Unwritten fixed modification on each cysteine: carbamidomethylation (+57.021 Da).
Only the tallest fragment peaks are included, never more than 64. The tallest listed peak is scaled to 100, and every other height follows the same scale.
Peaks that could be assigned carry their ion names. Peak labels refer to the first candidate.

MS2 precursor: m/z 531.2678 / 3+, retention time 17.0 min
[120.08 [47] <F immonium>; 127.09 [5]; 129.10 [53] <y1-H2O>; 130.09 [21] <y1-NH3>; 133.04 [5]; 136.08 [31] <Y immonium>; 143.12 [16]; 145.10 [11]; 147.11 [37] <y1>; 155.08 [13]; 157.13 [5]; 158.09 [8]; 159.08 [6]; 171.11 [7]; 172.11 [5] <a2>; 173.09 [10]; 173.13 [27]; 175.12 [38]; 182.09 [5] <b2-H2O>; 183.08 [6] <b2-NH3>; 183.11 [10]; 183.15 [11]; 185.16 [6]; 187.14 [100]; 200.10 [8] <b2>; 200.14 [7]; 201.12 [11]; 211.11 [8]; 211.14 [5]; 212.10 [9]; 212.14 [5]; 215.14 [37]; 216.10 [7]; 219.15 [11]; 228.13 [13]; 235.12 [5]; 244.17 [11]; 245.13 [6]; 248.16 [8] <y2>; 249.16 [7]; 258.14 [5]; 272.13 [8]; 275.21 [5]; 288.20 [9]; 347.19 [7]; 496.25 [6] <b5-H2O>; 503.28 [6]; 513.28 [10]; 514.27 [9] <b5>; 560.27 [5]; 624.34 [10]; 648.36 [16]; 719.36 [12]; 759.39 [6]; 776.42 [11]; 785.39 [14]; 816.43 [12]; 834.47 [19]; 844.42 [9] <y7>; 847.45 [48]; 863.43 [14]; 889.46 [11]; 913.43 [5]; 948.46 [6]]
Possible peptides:
* QAVTNPHNTFYATK (confidence 0.90)
PTMs: none | Elemental formula: C71H106N20O22 | Precursor mass error: +1.6 ppm | Explained intensity: 27% | Cleavages seen: 5 of 13 | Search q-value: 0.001 | Protein's organism: Gallus gallus | Order taken from the database: Q1-A2, V3-N5, P6-H7, N8-A12

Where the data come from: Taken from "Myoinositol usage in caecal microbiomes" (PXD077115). In terms of species, the sample is from Gallus gallus. Conditions of this sample: material: enrichment culture cell pellet from caecal digesta; treatment: 13C-labelled myo-inositol, 1 mM; dose: 1 mM; time: 8 hour incubation; medium: anaerobic minimal medium, 39 °C. The protease here was trypsin. Setup: Q Exactive HF, HCD.